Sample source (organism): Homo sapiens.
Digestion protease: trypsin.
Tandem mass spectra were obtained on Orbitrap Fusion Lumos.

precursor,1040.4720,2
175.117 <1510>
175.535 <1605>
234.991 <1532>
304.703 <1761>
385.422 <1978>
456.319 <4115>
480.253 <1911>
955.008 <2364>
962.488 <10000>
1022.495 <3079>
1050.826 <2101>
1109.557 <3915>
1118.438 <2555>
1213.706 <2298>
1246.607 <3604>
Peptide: SSPSTENMHFPSSISSQTR - possible
Precursor neutral mass: 2078.929 Da
Fragment annotation:
ion	m/z
y1	175.117
y9	962.488
y10	1109.557
y11	1246.607
b10	1118.438